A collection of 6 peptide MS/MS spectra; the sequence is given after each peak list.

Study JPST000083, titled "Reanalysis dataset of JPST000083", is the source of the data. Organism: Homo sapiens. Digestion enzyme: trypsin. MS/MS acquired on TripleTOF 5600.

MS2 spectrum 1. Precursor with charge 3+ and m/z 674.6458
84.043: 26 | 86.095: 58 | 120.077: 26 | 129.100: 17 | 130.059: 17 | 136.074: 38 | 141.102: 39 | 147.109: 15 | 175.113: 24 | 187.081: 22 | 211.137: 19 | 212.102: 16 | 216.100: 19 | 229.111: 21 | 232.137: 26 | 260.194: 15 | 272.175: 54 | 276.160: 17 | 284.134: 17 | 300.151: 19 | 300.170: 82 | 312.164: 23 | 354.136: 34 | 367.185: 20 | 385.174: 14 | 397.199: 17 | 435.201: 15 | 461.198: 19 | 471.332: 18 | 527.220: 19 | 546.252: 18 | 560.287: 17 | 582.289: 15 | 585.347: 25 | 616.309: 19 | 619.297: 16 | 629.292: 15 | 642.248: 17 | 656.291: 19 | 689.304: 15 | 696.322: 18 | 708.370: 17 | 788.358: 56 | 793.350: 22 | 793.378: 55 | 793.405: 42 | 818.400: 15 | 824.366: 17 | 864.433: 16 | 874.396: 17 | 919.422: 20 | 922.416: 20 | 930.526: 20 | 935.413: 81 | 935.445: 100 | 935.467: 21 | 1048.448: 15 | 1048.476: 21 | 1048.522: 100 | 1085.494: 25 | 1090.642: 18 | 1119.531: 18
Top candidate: ENQAFSFLYEPNSQGYK - 0.90
Theoretical neutral mass: 2020.9167 Da
Precursor mass error: -0.5 ppm
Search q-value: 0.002
Order not shown by the fragments: E1-F7, S13-K17
Peaks accounted for:
84.043: 26 ? | 86.095: 58 Imm-L/I | 120.077: 26 ? | 129.100: 17 ? | 130.059: 17 ? | 136.074: 38 Imm-Y | 141.102: 39 ? | 147.109: 15 ? | 175.113: 24 ? | 187.081: 22 ? | 211.137: 19 ? | 212.102: 16 ? | 216.100: 19 a2+ | 229.111: 21 ? | 232.137: 26 ? | 260.194: 15 ? | 272.175: 54 ? | 276.160: 17 ? | 284.134: 17 ? | 300.151: 19 ? | 300.170: 82 ? | 312.164: 23 ? | 354.136: 34 b3-H2O+ | 367.185: 20 ? | 385.174: 14 ? | 397.199: 17 y7++ | 435.201: 15 ? | 461.198: 19 ? | 471.332: 18 ? | 527.220: 19 ? | 546.252: 18 ? | 560.287: 17 ? | 582.289: 15 y5+ | 585.347: 25 ? | 616.309: 19 ? | 619.297: 16 ? | 629.292: 15 ? | 642.248: 17 ? | 656.291: 19 ? | 689.304: 15 ? | 696.322: 18 y6+ | 708.370: 17 ? | 788.358: 56 ? | 793.350: 22 ? | 793.378: 55 y7+ | 793.405: 42 ? | 818.400: 15 ? | 824.366: 17 b7+ | 864.433: 16 ? | 874.396: 17 ? | 919.422: 20 b8-H2O+ | 922.416: 20 y8+ | 930.526: 20 ? | 935.413: 81 ? | 935.445: 100 ? | 935.467: 21 ? | 1048.448: 15 ? | 1048.476: 21 ? | 1048.522: 100 ? | 1085.494: 25 y9+ | 1090.642: 18 ? | 1119.531: 18 ?

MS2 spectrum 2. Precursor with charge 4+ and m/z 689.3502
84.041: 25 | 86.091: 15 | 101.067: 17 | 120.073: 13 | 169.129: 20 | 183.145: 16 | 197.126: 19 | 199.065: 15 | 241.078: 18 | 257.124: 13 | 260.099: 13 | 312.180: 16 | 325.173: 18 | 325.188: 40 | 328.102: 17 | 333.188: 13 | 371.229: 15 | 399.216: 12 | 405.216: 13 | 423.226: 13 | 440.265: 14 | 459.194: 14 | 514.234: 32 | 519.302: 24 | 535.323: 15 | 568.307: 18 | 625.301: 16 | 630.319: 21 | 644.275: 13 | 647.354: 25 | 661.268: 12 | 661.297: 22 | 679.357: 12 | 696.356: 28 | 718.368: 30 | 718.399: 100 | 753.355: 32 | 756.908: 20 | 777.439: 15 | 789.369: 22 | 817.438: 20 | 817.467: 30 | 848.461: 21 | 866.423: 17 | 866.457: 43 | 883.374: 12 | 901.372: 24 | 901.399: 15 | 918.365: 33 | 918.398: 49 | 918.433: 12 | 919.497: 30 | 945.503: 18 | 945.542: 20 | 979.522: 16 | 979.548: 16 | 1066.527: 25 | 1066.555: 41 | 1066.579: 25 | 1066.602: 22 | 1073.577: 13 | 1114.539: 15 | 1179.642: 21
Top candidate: NPSTNFQEPVQPLTQQQVAQMQLK - 0.90
Theoretical neutral mass: 2753.3807 Da
Precursor mass error: -3.3 ppm
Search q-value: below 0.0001
Order not shown by the fragments: N1-N5, P9-V10, P12-Q15, M21-K24
Peaks accounted for:
84.041: 25 ? | 86.091: 15 ? | 101.067: 17 ? | 120.073: 13 ? | 169.129: 20 ? | 183.145: 16 ? | 197.126: 19 ? | 199.065: 15 ? | 241.078: 18 ? | 257.124: 13 ? | 260.099: 13 ? | 312.180: 16 ? | 325.173: 18 ? | 325.188: 40 internal-PVQ | 328.102: 17 ? | 333.188: 13 ? | 371.229: 15 y3-NH3+ | 399.216: 12 ? | 405.216: 13 ? | 423.226: 13 ? | 440.265: 14 ? | 459.194: 14 ? | 514.234: 32 b5+ | 519.302: 24 y4+ | 535.323: 15 internal-PVQPL | 568.307: 18 ? | 625.301: 16 ? | 630.319: 21 y5-NH3+ | 644.275: 13 b6-NH3+ | 647.354: 25 y5+ | 661.268: 12 ? | 661.297: 22 b6+ | 679.357: 12 ? | 696.356: 28 ? | 718.368: 30 ? | 718.399: 100 y6+ | 753.355: 32 ? | 756.908: 20 y13++ | 777.439: 15 ? | 789.369: 22 b7+ | 817.438: 20 ? | 817.467: 30 y7+ | 848.461: 21 ? | 866.423: 17 ? | 866.457: 43 ? | 883.374: 12 ? | 901.372: 24 b8-NH3+ | 901.399: 15 ? | 918.365: 33 ? | 918.398: 49 b8+ | 918.433: 12 ? | 919.497: 30 ? | 945.503: 18 y8+ | 945.542: 20 ? | 979.522: 16 ? | 979.548: 16 ? | 1066.527: 25 ? | 1066.555: 41 ? | 1066.579: 25 ? | 1066.602: 22 ? | 1073.577: 13 y9+ | 1114.539: 15 b10+ | 1179.642: 21 ?

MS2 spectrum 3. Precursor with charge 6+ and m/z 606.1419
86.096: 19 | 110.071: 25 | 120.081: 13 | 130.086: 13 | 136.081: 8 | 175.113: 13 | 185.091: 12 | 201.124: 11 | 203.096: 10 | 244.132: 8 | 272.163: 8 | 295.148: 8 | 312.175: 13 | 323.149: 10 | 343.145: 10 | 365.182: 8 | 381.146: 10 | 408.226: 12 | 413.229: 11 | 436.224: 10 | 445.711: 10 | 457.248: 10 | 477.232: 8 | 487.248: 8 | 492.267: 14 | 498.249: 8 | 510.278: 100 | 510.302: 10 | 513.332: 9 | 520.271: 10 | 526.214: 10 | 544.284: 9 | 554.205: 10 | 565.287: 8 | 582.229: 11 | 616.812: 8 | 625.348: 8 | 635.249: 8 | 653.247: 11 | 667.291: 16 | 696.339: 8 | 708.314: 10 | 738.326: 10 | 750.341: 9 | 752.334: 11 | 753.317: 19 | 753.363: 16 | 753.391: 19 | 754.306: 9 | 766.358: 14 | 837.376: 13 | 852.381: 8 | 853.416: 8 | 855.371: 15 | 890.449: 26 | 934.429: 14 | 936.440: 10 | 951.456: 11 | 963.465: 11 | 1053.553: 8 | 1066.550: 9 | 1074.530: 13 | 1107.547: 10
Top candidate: TTANNDHTVLSLAC[Carbamidomethyl]AGGHLAVVELLLAHGADPTHR - 0.90
Theoretical neutral mass: 3630.8325 Da
Precursor mass error: -6.8 ppm
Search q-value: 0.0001
Order not shown by the fragments: T1-H7, V9-L25, L26-A27, A30-D31, H34-R35
Peaks accounted for:
86.096: 19 Imm-L/I | 110.071: 25 Imm-H | 120.081: 13 ? | 130.086: 13 ? | 136.081: 8 ? | 175.113: 13 ? | 185.091: 12 b2-H2O+ | 201.124: 11 ? | 203.096: 10 ? | 244.132: 8 ? | 272.163: 8 ? | 295.148: 8 y2-NH3+ | 312.175: 13 y2+ | 323.149: 10 ? | 343.145: 10 ? | 365.182: 8 ? | 381.146: 10 internal-HGAD | 408.226: 12 ? | 413.229: 11 y3+ | 436.224: 10 ? | 445.711: 10 y8++ | 457.248: 10 ? | 477.232: 8 ? | 487.248: 8 ? | 492.267: 14 y4-H2O+ | 498.249: 8 ? | 510.278: 100 y4+ | 510.302: 10 ? | 513.332: 9 ? | 520.271: 10 ? | 526.214: 10 ? | 544.284: 9 ? | 554.205: 10 ? | 565.287: 8 ? | 582.229: 11 ? | 616.812: 8 ? | 625.348: 8 ? | 635.249: 8 ? | 653.247: 11 ? | 667.291: 16 ? | 696.339: 8 y6+ | 708.314: 10 ? | 738.326: 10 ? | 750.341: 9 ? | 752.334: 11 ? | 753.317: 19 ? | 753.363: 16 y7+ | 753.391: 19 ? | 754.306: 9 b7+ | 766.358: 14 ? | 837.376: 13 ? | 852.381: 8 ? | 853.416: 8 ? | 855.371: 15 b8+ | 890.449: 26 ? | 934.429: 14 ? | 936.440: 10 ? | 951.456: 11 ? | 963.465: 11 ? | 1053.553: 8 ? | 1066.550: 9 ? | 1074.530: 13 y10+ | 1107.547: 10 b33+++

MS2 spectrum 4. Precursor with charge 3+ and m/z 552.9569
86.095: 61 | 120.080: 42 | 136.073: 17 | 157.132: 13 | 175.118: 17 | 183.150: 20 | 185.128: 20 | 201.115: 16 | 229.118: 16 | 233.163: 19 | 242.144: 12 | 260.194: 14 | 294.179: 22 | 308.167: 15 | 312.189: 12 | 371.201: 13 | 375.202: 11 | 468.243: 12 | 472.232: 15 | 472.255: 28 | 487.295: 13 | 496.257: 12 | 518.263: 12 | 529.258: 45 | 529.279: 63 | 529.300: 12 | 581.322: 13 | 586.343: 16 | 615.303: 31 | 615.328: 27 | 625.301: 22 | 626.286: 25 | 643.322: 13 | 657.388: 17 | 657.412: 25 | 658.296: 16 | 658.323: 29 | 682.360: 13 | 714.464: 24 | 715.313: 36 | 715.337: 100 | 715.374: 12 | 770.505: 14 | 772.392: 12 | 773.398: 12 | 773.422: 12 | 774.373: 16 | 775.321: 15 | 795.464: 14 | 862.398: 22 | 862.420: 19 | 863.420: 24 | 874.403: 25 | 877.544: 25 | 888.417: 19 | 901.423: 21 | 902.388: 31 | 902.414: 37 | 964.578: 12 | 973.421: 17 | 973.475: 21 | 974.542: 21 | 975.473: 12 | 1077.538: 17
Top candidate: ALGEPITLFGEGPAER - 0.99
Theoretical neutral mass: 1655.8519 Da
Precursor mass error: -1.8 ppm
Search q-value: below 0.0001
Order not shown by the fragments: A1-L2, G3-P5, A14-E15
Peaks accounted for:
86.095: 61 Imm-L/I | 120.080: 42 Imm-F | 136.073: 17 ? | 157.132: 13 a2+ | 175.118: 17 y1+ | 183.150: 20 ? | 185.128: 20 b2+ | 201.115: 16 ? | 229.118: 16 ? | 233.163: 19 ? | 242.144: 12 ? | 260.194: 14 ? | 294.179: 22 internal-PIT-H2O | 308.167: 15 ? | 312.189: 12 internal-PIT | 371.201: 13 ? | 375.202: 11 y3+ | 468.243: 12 b5+ | 472.232: 15 ? | 472.255: 28 y4+ | 487.295: 13 ? | 496.257: 12 ? | 518.263: 12 ? | 529.258: 45 ? | 529.279: 63 y5+ | 529.300: 12 ? | 581.322: 13 b6+ | 586.343: 16 ? | 615.303: 31 ? | 615.328: 27 ? | 625.301: 22 ? | 626.286: 25 ? | 643.322: 13 ? | 657.388: 17 ? | 657.412: 25 ? | 658.296: 16 ? | 658.323: 29 y6+ | 682.360: 13 ? | 714.464: 24 ? | 715.313: 36 ? | 715.337: 100 y7+ | 715.374: 12 ? | 770.505: 14 ? | 772.392: 12 ? | 773.398: 12 ? | 773.422: 12 ? | 774.373: 16 ? | 775.321: 15 ? | 795.464: 14 b8+ | 862.398: 22 y8+ | 862.420: 19 ? | 863.420: 24 ? | 874.403: 25 ? | 877.544: 25 ? | 888.417: 19 ? | 901.423: 21 ? | 902.388: 31 ? | 902.414: 37 ? | 964.578: 12 ? | 973.421: 17 ? | 973.475: 21 ? | 974.542: 21 ? | 975.473: 12 y9+ | 1077.538: 17 ?

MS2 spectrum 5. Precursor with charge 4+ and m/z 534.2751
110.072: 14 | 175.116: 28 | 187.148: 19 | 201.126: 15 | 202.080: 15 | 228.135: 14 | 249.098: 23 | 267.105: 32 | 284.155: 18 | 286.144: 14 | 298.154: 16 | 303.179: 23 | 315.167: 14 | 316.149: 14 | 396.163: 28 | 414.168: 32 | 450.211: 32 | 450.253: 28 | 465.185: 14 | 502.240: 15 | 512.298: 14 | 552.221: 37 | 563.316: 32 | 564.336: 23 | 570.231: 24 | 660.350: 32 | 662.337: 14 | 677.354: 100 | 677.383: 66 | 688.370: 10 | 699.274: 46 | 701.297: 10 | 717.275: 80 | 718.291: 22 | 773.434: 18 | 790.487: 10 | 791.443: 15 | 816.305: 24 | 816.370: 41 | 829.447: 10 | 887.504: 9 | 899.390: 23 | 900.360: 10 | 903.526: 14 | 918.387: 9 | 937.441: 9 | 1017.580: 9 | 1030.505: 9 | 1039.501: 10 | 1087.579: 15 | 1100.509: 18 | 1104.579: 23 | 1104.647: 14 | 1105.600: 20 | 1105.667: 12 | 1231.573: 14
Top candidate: EHFSSEVTISNLLNLFQR - 0.99
Theoretical neutral mass: 2133.0855 Da
Precursor mass error: -6.6 ppm
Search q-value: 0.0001
Order not shown by the fragments: E1-H2, F3-E6, V7-I9, N14-L15
Peaks accounted for:
110.072: 14 Imm-H | 175.116: 28 y1+ | 187.148: 19 ? | 201.126: 15 ? | 202.080: 15 ? | 228.135: 14 internal-NL | 249.098: 23 b2-H2O+ | 267.105: 32 b2+ | 284.155: 18 ? | 286.144: 14 ? | 298.154: 16 ? | 303.179: 23 y2+ | 315.167: 14 internal-ISN | 316.149: 14 internal-SEV | 396.163: 28 b3-H2O+ | 414.168: 32 ? | 450.211: 32 ? | 450.253: 28 y3+ | 465.185: 14 ? | 502.240: 15 ? | 512.298: 14 ? | 552.221: 37 ? | 563.316: 32 ? | 564.336: 23 ? | 570.231: 24 b5-H2O+ | 660.350: 32 y5-NH3+ | 662.337: 14 ? | 677.354: 100 ? | 677.383: 66 y5+ | 688.370: 10 ? | 699.274: 46 b6-H2O+ | 701.297: 10 ? | 717.275: 80 b6+ | 718.291: 22 ? | 773.434: 18 y6-NH3+ | 790.487: 10 ? | 791.443: 15 ? | 816.305: 24 ? | 816.370: 41 ? | 829.447: 10 ? | 887.504: 9 ? | 899.390: 23 b8-H2O+ | 900.360: 10 ? | 903.526: 14 y7+ | 918.387: 9 ? | 937.441: 9 ? | 1017.580: 9 y8+ | 1030.505: 9 b9+ | 1039.501: 10 ? | 1087.579: 15 y9-NH3+ | 1100.509: 18 ? | 1104.579: 23 ? | 1104.647: 14 ? | 1105.600: 20 ? | 1105.667: 12 ? | 1231.573: 14 b11+

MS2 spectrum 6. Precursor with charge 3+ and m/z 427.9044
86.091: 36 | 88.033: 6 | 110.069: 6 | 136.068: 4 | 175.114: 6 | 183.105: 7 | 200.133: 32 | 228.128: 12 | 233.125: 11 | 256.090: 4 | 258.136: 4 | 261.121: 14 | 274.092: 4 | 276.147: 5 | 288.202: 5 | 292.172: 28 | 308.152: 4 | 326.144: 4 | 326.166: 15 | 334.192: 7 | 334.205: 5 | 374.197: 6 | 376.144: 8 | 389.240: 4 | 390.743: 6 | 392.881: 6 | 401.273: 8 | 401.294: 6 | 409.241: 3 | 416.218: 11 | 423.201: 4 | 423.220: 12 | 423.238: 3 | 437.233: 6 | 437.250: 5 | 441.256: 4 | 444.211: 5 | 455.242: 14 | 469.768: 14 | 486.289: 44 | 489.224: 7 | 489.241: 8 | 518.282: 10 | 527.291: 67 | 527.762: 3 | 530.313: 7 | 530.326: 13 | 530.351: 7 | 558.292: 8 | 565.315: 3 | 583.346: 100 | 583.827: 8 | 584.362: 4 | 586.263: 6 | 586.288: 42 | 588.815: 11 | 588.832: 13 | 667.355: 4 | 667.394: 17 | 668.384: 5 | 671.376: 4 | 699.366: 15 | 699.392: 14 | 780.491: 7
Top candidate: DPIPYLPPLEK - 0.98
Theoretical neutral mass: 1280.7016 Da
Precursor mass error: -8.0 ppm
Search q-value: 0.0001
Order not shown by the fragments: D1-I3, L9-K11
Peaks accounted for:
86.091: 36 ? | 88.033: 6 ? | 110.069: 6 ? | 136.068: 4 ? | 175.114: 6 ? | 183.105: 7 ? | 200.133: 32 ? | 228.128: 12 ? | 233.125: 11 ? | 256.090: 4 ? | 258.136: 4 ? | 261.121: 14 ? | 274.092: 4 ? | 276.147: 5 ? | 288.202: 5 ? | 292.172: 28 y5++ | 308.152: 4 ? | 326.144: 4 ? | 326.166: 15 b3+ | 334.192: 7 ? | 334.205: 5 ? | 374.197: 6 ? | 376.144: 8 ? | 389.240: 4 y3+ | 390.743: 6 ? | 392.881: 6 ? | 401.273: 8 ? | 401.294: 6 ? | 409.241: 3 ? | 416.218: 11 ? | 423.201: 4 ? | 423.220: 12 b4+ | 423.238: 3 ? | 437.233: 6 ? | 437.250: 5 ? | 441.256: 4 ? | 444.211: 5 ? | 455.242: 14 ? | 469.768: 14 y8-H2O++ | 486.289: 44 y4+ | 489.224: 7 ? | 489.241: 8 ? | 518.282: 10 ? | 527.291: 67 ? | 527.762: 3 ? | 530.313: 7 ? | 530.326: 13 ? | 530.351: 7 ? | 558.292: 8 a5+ | 565.315: 3 ? | 583.346: 100 y5+ | 583.827: 8 ? | 584.362: 4 ? | 586.263: 6 ? | 586.288: 42 b5+ | 588.815: 11 ? | 588.832: 13 ? | 667.355: 4 ? | 667.394: 17 ? | 668.384: 5 ? | 671.376: 4 a6+ | 699.366: 15 b6+ | 699.392: 14 ? | 780.491: 7 ?